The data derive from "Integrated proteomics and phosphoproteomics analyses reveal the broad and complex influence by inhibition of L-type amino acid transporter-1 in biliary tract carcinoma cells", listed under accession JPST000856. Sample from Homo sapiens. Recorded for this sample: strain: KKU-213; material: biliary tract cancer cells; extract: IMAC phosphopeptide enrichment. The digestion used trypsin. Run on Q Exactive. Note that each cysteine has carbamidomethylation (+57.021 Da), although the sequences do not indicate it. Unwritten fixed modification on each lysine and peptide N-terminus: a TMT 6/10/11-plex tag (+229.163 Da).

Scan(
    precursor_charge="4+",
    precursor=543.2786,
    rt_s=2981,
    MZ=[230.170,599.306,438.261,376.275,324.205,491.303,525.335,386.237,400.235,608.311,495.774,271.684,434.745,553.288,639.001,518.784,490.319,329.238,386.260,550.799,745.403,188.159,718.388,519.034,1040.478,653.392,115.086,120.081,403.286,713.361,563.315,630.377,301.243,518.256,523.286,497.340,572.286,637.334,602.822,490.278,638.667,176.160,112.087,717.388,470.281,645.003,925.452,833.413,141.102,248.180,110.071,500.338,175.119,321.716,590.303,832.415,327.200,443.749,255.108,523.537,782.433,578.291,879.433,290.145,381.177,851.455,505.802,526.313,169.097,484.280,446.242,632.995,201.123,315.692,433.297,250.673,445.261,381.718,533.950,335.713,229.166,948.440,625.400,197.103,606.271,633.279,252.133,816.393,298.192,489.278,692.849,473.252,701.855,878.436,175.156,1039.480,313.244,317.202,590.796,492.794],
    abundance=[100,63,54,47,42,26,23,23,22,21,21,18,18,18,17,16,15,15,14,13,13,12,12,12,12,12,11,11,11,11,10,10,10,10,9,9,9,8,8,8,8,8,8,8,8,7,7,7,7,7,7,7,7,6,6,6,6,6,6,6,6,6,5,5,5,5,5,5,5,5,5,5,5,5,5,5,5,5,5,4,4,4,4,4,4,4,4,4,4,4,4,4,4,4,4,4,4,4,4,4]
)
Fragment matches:
- y1 +K, 376.275
- y2 +D, 491.303
- y3 2+ +R, 324.205
- y4 2+ +D, 381.718
- y5 2+ +L, 438.261
- y6 2+ +D, 495.774
- y7 2+ +D, 553.288
- y8 2+ +V, 602.822
- b1 +V, 329.238
- b2 +G, 386.260
- b3 2+ +R, 271.684
- b4 2+ +Q, 335.713
- b5 2+ +E, 400.235
- y3-NH3, 630.377
- y3-NH3 2+, 315.692
- y4-NH3, 745.403
- y9-H3PO4 2+, 637.334
- y10-H3PO4 2+, 701.855
- b3-NH3, 525.335
- b4-NH3, 653.392
- b4-NH3 2+, 327.200
- b5-NH3, 782.433
- b6-H3PO4 2+, 434.745
- b7-H3PO4 2+, 484.280
- b9-H3PO4 2+, 599.306
- b11-H3PO4 2+, 713.361
- a1, 301.243
- p-H3PO4 4+, 518.784
- immonium R-NH3, 112.087
- whole tag, 230.170
- p-H3PO4 4+ isotope, 519.034
Proposed peptides:
- VGRQES(ph)VDDLDRDK | firm, 99%
Mods: phosphorylation on S6
Formula: C81[13C]8H151N24[15N]2O34P
Theoretical neutral mass: 2169.0833 Da
Precursor error: +0.9 ppm
Backbone bonds with an ion: 13 of 13
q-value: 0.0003
Neutral mass: 2169.085 Da
Residues the ladder does not order: none